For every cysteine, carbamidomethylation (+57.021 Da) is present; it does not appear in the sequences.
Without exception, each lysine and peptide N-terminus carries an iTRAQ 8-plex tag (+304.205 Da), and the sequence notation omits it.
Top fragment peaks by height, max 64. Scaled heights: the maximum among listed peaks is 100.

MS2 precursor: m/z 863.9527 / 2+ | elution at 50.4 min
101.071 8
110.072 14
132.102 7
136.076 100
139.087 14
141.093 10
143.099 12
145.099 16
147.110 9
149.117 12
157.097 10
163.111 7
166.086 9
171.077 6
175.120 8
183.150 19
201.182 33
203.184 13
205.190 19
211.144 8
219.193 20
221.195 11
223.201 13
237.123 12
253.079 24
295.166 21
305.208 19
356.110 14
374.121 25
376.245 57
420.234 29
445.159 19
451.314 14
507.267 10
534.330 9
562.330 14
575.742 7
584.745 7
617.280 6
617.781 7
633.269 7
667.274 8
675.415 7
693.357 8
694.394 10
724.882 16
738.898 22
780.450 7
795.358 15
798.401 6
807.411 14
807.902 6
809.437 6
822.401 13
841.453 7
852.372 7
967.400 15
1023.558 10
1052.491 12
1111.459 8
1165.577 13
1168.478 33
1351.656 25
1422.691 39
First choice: AWLTEEREEFL (near certain, 99%)
PTMs: only the fixed ones
Monoisotopic mass: 1725.8881 Da
Mass error: +1.6 ppm
Protein match: Peptidase M28 domain-containing protein (C7M84_012066, A0A423SZU1)
Position in protein: 340-350
Measured neutral mass: 1725.891 Da
Termini: one end was not made by the enzyme
Residues whose order the peaks leave open: T4-E5, R7-F10
Marked peaks:
132.102	y1
376.245	b1
534.330	a2
562.330	b2
675.415	b3
693.357	y5
798.401	b10^2
822.401	y6
1052.491	y8
1165.577	y9
1351.656	y10

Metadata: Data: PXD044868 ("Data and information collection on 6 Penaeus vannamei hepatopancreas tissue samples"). The sample under study is from Penaeus vannamei. The sample: material: hepatopancreas; treatment: white spot syndrome virus infection; time: 12 h post infection. Proteolytic enzyme: trypsin. The instrument used was Q Exactive HF.